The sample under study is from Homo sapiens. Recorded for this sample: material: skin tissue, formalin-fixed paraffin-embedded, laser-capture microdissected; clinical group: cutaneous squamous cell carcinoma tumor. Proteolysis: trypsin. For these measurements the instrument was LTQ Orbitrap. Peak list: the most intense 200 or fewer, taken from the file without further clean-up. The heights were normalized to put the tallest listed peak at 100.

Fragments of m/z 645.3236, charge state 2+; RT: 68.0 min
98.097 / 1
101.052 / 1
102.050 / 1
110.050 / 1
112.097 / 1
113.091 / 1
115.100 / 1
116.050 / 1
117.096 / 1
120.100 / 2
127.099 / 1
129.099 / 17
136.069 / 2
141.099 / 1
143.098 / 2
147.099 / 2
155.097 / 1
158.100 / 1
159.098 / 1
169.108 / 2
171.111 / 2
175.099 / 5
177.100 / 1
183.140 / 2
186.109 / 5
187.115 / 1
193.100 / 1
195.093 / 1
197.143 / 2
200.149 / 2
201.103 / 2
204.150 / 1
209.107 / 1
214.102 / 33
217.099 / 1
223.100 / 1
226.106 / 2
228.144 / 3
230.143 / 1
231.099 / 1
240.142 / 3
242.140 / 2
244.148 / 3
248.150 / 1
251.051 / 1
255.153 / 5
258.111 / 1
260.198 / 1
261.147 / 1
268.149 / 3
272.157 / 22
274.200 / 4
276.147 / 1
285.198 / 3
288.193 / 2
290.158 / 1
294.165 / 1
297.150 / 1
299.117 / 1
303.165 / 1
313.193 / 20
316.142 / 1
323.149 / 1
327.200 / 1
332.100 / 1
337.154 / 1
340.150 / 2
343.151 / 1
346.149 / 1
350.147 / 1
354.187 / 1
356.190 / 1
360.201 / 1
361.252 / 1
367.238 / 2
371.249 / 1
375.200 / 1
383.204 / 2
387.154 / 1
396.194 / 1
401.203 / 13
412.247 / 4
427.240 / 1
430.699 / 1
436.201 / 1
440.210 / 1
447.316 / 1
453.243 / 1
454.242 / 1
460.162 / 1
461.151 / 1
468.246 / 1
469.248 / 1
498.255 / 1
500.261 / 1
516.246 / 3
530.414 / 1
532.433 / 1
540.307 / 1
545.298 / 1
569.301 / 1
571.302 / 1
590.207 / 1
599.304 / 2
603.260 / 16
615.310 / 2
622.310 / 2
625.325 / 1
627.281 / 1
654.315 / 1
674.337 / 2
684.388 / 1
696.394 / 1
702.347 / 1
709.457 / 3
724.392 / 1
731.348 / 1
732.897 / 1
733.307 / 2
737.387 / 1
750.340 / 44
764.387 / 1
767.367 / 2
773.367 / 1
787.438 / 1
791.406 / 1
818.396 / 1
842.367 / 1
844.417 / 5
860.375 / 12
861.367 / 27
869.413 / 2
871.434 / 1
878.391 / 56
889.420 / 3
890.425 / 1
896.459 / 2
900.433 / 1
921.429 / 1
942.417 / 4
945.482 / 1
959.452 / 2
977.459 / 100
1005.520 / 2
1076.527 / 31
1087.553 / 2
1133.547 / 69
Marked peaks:
401.203,y3 +EPR
516.246,y4 +D
603.260,y5 +S
750.340,y6 +F
878.391,y7 +Q
977.459,y8 +V
1076.527,y9 +V
1133.547,y10 +G
313.193,b3 +[+57.0215]-VGV
412.247,b4 +V
540.307,b5 +Q
889.420,b8 +FSD
383.204,y3-H2O
733.307,y6-NH3
860.375,y7-H2O
861.367,y7-NH3
430.699,y7-H2O(2+)
959.452,y8-H2O
871.434,b8-H2O
129.099,a1
327.200,int VVQ
375.200,int VQF
890.425,b8 iso1
Peptide matches: {"[+57.0215]-VGVVQFSDEPR": "85%", "anything else": "15%"}
Mods: carbamidomethylation on the N-terminus
Calculated monoisotopic mass: 1288.6412 Da
Mass error: -6.6 ppm
Intensity explained: 66%
Backbone bonds with an ion: 8 of 10
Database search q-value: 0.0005
Protein match: Collagen alpha-3(VI) chain (COL6A3, P12111)
Order not fixed by the main ion series: E9-R11